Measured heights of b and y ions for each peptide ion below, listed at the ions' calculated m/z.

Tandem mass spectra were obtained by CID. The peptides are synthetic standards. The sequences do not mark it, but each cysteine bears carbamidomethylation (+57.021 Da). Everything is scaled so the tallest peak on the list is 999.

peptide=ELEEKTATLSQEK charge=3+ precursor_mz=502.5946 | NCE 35
147.113 11 y1
243.134 83 b2
246.127 85 y4++
276.155 62 y2
302.669 411 y5++
353.193 880 y6++
365.685 8 b6++
372.177 37 b3
388.711 122 y7++
401.203 65 b7++
404.214 218 y3
439.235 64 y8++
451.727 48 b8++
508.269 19 b9++
551.785 24 b10++
567.804 417 y10++
604.330 968 y5
615.814 36 b11++
629.314 49 b5
632.325 999 y11++
680.336 85 b12++
688.867 143 y12++
705.378 946 y6
730.362 75 b6
776.415 129 y7
801.399 45 b7
877.463 38 y8
902.447 16 b8

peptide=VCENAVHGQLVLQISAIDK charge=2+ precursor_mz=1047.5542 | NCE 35
375.224 62 y3
389.149 33 b3
446.261 84 y4
498.222 22 b9++
503.192 58 b4
533.293 263 y5
550.340 6 y10++
554.764 92 b10++
574.229 220 b5
604.298 68 b11++
614.369 25 y11++
646.377 152 y6
673.297 93 b6
711.409 134 y13++
724.869 60 b13++
760.943 30 y14++
774.436 274 y7
781.411 159 b14++
796.462 76 y15++
810.356 452 b7
824.927 45 b15++
853.483 226 y16++
860.446 57 b16++
867.378 115 b8
887.520 341 y8
918.005 152 y17++
974.501 101 b18++
986.588 235 y9
995.436 235 b9
998.020 104 y18++
1099.672 167 y10
1108.520 244 b10
1207.589 517 b11
1227.731 95 y11
1284.752 927 y12
1320.673 334 b12
1421.811 999 y13
1448.731 265 b13
1520.880 228 y14
1561.816 371 b14
1591.917 58 y15
1648.848 57 b15
1705.960 16 y16
1719.885 71 b16
1832.969 105 b17
1835.002 24 y17
1947.996 25 b18

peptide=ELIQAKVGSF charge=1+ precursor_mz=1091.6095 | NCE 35
310.140 19 y3
356.218 14 b3
409.208 29 y4
484.277 79 b4
537.303 407 y5
555.314 217 b5
608.340 187 y6
683.409 147 b6
736.399 100 y7
782.477 999 b7
839.499 222 b8
849.483 75 y8
926.531 241 b9
962.567 30 y9

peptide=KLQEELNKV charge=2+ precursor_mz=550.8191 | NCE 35
237.158 1 y4++
242.186 215 b2
246.181 254 y2
250.147 3 b4++
314.669 1 b5++
360.224 170 y3
370.245 321 b3
371.211 85 b6++
428.232 8 b7++
430.230 12 y7++
473.308 239 y4
486.772 61 y8++
492.280 111 b8++
499.287 259 b4
602.351 236 y5
628.330 475 b5
731.393 278 y6
741.414 999 b6
855.457 962 b7
859.452 412 y7
972.536 619 y8
983.552 259 b8

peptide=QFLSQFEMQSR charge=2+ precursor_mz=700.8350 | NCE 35
262.151 195 y2
276.134 92 b2
325.650 94 y5++
389.218 153 b3
390.210 371 y3
399.184 60 y6++
463.213 26 y7++
476.250 118 b4
506.729 112 y8++
521.250 476 y4
563.271 999 y9++
604.309 130 b5
650.293 567 y5
751.377 72 b6
797.361 931 y6
880.420 148 b7
925.420 318 y7
1011.460 57 b8
1012.452 568 y8
1125.536 316 y9
1139.519 159 b9
1226.551 158 b10
1272.604 48 y10

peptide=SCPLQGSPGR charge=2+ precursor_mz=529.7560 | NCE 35
175.119 8 y1
232.140 2 y2
237.127 1 y5++
248.070 295 b2
301.156 4 y6++
329.193 115 y3
345.123 8 b3
406.225 716 y8++
416.225 54 y4
458.207 85 b4
473.247 238 y5
486.240 12 y9++
586.265 104 b5
601.305 110 y6
643.287 29 b6
714.389 21 y7
730.319 72 b7
811.442 999 y8
827.372 3 b8
884.393 9 b9

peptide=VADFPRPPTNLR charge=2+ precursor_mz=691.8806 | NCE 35
286.140 24 b3
288.203 9 y2
349.203 11 y6++
392.211 2 b7++
402.246 8 y3
427.254 9 y7++
433.208 8 b4
440.737 1 b8++
475.780 51 y8++
491.261 1 b9++
503.294 6 y4
530.261 5 b5
548.283 4 b10++
549.314 999 y9++
600.346 11 y5
604.825 8 b11++
606.828 28 y10++
642.346 11 y11++
686.362 19 b6
697.399 103 y6
783.415 1 b7
853.500 3 y7
880.468 1 b8
950.553 18 y8
981.515 4 b9
1095.558 12 b10
1097.621 2 y9
1208.642 37 b11
1212.648 1 y10

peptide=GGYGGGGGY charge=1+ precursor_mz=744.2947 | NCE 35
239.103 61 y2
278.114 11 b3
296.124 60 y3
335.135 78 b4
353.146 136 y4
392.156 274 b5
410.167 372 y5
449.178 565 b6
467.188 999 y6
506.199 207 b7
563.221 394 b8
630.252 948 y7
687.273 64 y8

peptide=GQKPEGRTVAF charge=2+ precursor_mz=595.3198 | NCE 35
186.087 40 b2
237.123 23 y2
297.174 29 y5++
299.153 1 b6++
314.182 25 b3
336.192 2 y3
377.204 7 b7++
390.206 1 y7++
411.235 13 b4
427.728 8 b8++
437.239 4 y4
438.732 11 y8++
477.262 146 b9++
502.780 364 y9++
512.780 205 b10++
540.278 26 b5
566.809 4 y10++
650.362 70 y6
753.400 11 b7
779.405 22 y7
854.448 8 b8
876.457 999 y8
953.516 32 b9
1004.552 49 y9
1024.553 10 b10

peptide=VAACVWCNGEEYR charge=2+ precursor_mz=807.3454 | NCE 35
242.150 8 b3
338.182 106 y2
384.170 3 y6++
402.181 100 b4
464.185 4 y7++
467.225 113 y3
501.249 132 b5
557.225 9 y8++
596.267 68 y4
606.759 8 y9++
653.289 158 y5
686.774 374 y10++
722.293 321 y11++
757.811 37 y12++
767.332 255 y6
847.359 76 b7
927.362 505 y7
961.402 51 b8
1018.423 20 b9
1113.442 999 y8
1147.466 65 b10
1212.510 247 y9
1276.509 85 b11
1372.541 59 y10
1439.572 55 b12
1443.578 19 y11
1514.615 4 y12